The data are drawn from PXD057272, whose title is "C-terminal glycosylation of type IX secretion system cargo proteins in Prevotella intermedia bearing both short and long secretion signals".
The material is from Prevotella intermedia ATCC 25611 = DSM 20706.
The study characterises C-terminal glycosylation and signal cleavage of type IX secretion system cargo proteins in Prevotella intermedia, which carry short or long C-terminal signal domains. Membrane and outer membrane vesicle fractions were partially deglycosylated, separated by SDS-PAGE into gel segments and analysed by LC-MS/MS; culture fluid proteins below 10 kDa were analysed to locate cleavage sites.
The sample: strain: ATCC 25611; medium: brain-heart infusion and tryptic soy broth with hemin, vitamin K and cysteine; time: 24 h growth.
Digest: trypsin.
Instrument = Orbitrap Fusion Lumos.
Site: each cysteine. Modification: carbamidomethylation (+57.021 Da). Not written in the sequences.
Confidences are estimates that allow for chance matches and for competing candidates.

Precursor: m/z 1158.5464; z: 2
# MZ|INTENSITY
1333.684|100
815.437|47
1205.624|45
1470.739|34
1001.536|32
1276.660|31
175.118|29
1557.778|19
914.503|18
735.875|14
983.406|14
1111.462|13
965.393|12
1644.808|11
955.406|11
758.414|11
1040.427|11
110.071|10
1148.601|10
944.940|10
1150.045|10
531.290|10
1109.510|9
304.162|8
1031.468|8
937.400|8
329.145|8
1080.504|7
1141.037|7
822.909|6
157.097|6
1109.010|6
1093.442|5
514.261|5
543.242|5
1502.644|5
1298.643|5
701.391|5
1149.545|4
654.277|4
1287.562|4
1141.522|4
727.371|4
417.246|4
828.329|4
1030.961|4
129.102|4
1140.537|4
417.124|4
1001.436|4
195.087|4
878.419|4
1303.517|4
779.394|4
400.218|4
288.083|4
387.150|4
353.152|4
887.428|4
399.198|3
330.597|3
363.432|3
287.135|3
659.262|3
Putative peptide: VGVGDDESSHGAGFSVGGGINLER
Confidence: 99%
Chemical formula: C96H150N30O37
Calculated mass: 2315.0778 Da
Error: +0.2 ppm
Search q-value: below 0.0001
Measured neutral mass: 2315.078 Da
Annotated peaks:
ion	m/z
imm(H)	110.07
a2	129.10
b2	157.10
y1	175.12
internal HG	195.09
y2-NH3	287.14
internal GDD	288.08
y2	304.16
internal GVGD	329.15
internal VGDD	387.15
y3-NH3	400.22
internal GDDE	417.12
y3	417.25
y4-NH3	514.26
y4	531.29
b6	543.24
b7-H2O	654.28
y6	701.39
y15²⁺	735.88
y7	758.41
y16²⁺	779.39
y8	815.44
y17²⁺	822.91
b9-H2O	828.33
y18-H2O²⁺	878.42
y18²⁺	887.43
y9	914.50
y19²⁺	944.94
a10	955.41
b10-H2O	965.39
b10	983.41
y10	1001.54
y21²⁺	1030.96
y21²⁺+i	1031.47
b11	1040.43
y22²⁺	1080.50
b12-H2O	1093.44
y23²⁺	1109.01
y23²⁺+i	1109.51
b12	1111.46
y11	1148.60
precursor-H2O²⁺	1149.55
precursor-H2O²⁺+i	1150.05
y12	1205.62
y13	1276.66
y14	1333.68
y15	1470.74
y16	1557.78
y17	1644.81